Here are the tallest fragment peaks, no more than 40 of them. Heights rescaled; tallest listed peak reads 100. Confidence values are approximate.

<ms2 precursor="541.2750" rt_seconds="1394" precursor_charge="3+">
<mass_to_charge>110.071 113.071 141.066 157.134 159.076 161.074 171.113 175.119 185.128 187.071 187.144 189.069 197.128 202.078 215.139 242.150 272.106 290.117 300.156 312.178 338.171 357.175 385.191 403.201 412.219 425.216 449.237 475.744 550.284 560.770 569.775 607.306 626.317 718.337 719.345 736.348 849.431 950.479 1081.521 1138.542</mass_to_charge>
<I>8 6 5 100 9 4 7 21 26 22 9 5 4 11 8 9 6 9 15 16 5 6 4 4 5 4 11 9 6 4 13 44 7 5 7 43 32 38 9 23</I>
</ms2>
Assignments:
- 175.119: y1 +R
- 312.178: y2 +H
- 449.237: y3 +H
- 550.284: y4 +T
- 607.306: y5 +G
- 736.348: y6 +E
- 849.431: y7 +L
- 425.216: y7^2
- 950.479: y8 +T
- 475.744: y8^2
- 1081.521: y9 +M
- 1138.542: y10 +G
- 569.775: y10^2
- 626.317: y11^2 +L
- 719.345: y13^2 +GE
- 185.128: b2 +AL
- 242.150: b3 +G
- 718.337: y6-18
- 560.770: y10-18^2
- 157.134: a2
- 141.066: int GT-18
- 159.076: int GT
- 161.074: int GM-28
- 171.113: int LG
- 187.071: int GE
- 187.144: int TL-28
- 189.069: int GM
- 197.128: int TL-18
- 215.139: int TL
- 272.106: int GMT-18
- 290.117: int GMT
- 300.156: int LGE
- 357.175: int GELG
- 403.201: int LGMT
- 110.071: immonium H
Possible peptides:
1. ALGELGMTLEGTHHR [99%]
Formula: C68H112N22O22S
Monoisotopic mass: 1620.8042 Da
Error: -0.6 ppm
Matched intensity: 95%
Backbone bonds with an ion: 13 of 14
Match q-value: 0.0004
Stretches of unproven order: A1-L2

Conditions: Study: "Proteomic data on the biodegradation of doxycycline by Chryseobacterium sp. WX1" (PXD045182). The sample was taken from Chryseobacterium sp. P567. Recorded for this sample: strain: WX1; material: cells; time: 24 h; medium: doxycycline degradation medium. Protease: trypsin. How were the spectra acquired? On Orbitrap Exploris 480, using HCD.